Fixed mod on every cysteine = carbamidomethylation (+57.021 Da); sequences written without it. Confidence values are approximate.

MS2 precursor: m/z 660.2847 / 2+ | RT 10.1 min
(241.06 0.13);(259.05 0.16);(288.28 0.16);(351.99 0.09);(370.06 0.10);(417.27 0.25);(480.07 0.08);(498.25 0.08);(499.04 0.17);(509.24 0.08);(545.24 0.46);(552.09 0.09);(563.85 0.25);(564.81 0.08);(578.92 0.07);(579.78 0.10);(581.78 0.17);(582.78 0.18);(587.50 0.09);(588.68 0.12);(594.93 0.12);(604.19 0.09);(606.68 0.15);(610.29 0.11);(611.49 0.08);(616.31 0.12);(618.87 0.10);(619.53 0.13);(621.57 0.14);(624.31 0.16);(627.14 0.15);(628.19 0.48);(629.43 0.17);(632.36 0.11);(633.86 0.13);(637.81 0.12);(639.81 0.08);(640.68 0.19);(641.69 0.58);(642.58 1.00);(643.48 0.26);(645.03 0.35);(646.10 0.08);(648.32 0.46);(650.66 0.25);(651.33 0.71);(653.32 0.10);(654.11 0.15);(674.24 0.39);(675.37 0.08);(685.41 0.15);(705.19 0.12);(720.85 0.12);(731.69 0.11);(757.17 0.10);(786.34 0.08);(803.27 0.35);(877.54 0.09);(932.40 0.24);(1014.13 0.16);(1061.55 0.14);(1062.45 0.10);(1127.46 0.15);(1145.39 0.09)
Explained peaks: [(288.28, "y(2)"), (417.27, "y(3)"), (545.24, "y(4)"), (674.24, "y(5)"), (803.27, "y(6)"), (932.40, "y(7)"), (1061.55, "y(8)"), (259.05, "b(2)"), (1145.39, "b(9)"), (786.34, "y(6)-NH3"), (241.06, "b(2)-H2O"), (370.06, "b(3)-H2O"), (499.04, "b(4)-H2O"), (628.19, "b(5)-H2O"), (757.17, "b(6)-H2O"), (1127.46, "b(9)-H2O"), (651.33, "precursor-H2O 2+"), (675.37, "y(5) isotope"), (1062.45, "y(8) isotope")]
Likeliest peptide: EEEEEEQELR [almost certain]
Modified residues: none
Elemental formula: C52H82N14O26
Mass error: +1.8 ppm
Backbone bonds with an ion: 8 of 9
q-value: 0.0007
Neutral mass: 1318.555 Da
Residues whose order the peaks leave open: none

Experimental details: Conditions of this sample: run type: standard; material: synthetic tryptic peptide pool. Instrument = Orbitrap Fusion ETD; fragmentation = CID. Fragment m/z values are accurate only to about 0.5. Sample: chemically synthesised peptides.